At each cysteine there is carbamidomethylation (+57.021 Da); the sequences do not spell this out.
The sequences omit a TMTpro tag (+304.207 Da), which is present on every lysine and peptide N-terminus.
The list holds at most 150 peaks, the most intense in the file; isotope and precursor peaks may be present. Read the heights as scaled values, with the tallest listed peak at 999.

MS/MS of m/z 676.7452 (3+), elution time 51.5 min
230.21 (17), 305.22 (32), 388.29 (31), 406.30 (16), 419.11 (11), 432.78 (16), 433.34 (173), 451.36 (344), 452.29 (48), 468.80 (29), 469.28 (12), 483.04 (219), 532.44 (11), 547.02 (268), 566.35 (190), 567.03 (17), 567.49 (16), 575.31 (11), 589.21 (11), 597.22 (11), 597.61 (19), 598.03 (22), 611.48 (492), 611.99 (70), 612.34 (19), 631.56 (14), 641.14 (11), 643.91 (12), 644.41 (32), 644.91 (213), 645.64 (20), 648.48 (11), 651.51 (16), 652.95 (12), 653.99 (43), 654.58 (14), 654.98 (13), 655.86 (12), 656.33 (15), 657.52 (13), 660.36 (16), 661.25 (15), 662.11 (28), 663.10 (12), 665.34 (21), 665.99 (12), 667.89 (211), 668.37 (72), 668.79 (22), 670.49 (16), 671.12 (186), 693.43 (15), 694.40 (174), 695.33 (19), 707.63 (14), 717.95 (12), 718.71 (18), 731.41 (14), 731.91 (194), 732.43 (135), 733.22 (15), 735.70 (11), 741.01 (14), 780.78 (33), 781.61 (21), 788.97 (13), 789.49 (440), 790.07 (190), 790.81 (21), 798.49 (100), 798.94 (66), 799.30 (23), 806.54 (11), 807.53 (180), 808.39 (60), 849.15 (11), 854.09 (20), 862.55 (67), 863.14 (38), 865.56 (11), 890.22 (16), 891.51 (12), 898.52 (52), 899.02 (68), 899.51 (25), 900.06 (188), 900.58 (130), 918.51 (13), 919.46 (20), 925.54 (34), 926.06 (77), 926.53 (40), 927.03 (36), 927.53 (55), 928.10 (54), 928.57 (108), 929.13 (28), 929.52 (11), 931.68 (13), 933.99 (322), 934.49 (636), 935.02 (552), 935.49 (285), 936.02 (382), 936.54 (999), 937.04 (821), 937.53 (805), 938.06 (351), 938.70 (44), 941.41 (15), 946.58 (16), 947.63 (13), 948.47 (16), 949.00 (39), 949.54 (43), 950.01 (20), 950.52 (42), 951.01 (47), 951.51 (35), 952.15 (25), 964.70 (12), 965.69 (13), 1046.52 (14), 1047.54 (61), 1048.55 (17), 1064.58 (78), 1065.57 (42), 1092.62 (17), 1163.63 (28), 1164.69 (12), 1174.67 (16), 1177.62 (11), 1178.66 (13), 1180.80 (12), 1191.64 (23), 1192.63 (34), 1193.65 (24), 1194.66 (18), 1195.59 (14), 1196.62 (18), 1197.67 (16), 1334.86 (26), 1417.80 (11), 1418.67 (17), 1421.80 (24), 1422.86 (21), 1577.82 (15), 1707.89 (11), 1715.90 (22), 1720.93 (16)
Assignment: QKVQELQDK (confidence 99%)
Chemical formula: C71[13C]21H157N17[15N]6O26
Bond coverage: 8 of 8
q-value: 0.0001
Protein: Apolipoprotein A-I (APOA1, P15497)
Residues: 155-163
Neutral mass: 2027.214 Da
Order not fixed by the main ion series: none
Ion assignments: y(5) 936.54, b(5)(2+) 611.48, b(8)(2+) 789.49, y(1) 451.36, b(4)(2+) 547.02, b(3)(2+) 483.04, b(6)(2+) 667.89, b(7)(2+) 731.91, y(2) 566.35, prec-H2O(3+) 671.12, y(4) 807.53, y(3) 694.40, b(1) or y(1)-H2O 433.34, y(8)(2+) 798.49, y(6) 1064.58, y(6)-NH3 1047.54, y(4) M+1 808.39, y(1) M+1 452.29, y(6) M+1 1065.57, y(5)(2+) 468.80, y(7) 1163.63, b(6) 1334.86, y(3) M+1 695.33, y(6)-NH3 M+1 1048.55, y(7) M+1 1164.69

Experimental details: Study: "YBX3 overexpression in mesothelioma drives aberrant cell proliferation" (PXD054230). The sample is from Homo sapiens. Cleaved with trypsin. Which instrument and fragmentation? Orbitrap Fusion Lumos and CID. Fragment m/z values are accurate only to about 0.5.